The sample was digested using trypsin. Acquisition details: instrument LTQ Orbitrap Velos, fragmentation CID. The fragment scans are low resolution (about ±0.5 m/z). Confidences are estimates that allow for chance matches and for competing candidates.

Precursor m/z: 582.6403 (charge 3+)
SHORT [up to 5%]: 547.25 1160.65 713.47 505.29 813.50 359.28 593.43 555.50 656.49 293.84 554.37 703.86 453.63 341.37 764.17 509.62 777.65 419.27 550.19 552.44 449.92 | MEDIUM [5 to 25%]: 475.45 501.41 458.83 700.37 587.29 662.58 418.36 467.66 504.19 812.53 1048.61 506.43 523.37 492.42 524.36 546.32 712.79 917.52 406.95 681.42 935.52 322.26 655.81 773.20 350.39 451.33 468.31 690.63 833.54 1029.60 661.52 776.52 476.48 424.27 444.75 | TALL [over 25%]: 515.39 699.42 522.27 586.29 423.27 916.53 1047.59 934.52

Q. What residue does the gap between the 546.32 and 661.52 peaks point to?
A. The spacing of 115.20 matches aspartate (D), whose residue mass is 115.03.

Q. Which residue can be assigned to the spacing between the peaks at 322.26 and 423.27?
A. The residue mass of threonine (T) is 101.05, which matches the gap of 101.01.

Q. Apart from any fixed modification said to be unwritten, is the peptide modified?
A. Yes. The peptide carries the following: an iTRAQ 8-plex tag on the N-terminus and oxidation on M11.

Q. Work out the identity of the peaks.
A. y2 (322.26) | y3 (423.27) | y4 (586.29) | y5 (699.42) | y6 (812.53) | y6++ (406.95) | b1 (418.36) | b2 (546.32) | b3 (661.52) | b4 (776.52) | b5 (833.54) | b6 (934.52) | b6++ (467.66) | b7 (1047.59) | b8 (1160.65) | b9++ (662.58) | b10++ (712.79) | y5-H2O (681.42) | b6-H2O (916.53) | b6-H2O++ (458.83) | b7-H2O (1029.60) | b7-H2O++ (515.39) | b1 13C (419.27) | y3 13C (424.27) | y4 13C (587.29) | y5 13C (700.37) | b4 13C (777.65) | y6 13C (813.50) | b6-H2O 13C (917.52) | b6 13C (935.52) | b7 13C (1048.61)

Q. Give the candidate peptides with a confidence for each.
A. [iTRAQ8plex]-IQDDGTLLYTM[Oxidation]R
Estimated confidence: very strong

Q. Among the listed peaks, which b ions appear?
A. b1, b2, b3, b4, b5, b6, b7, b8, b9 and b10.

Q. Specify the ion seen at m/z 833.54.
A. The ion observed at m/z 833.54 is b5. It represents the first 5 residues (IQDDG), charge 1+.

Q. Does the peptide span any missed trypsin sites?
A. None present.

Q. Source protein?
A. Gamma-aminobutyric acid receptor subunit alpha-2 (Gabra2, P23576, Rattus norvegicus), residues 148 to 159.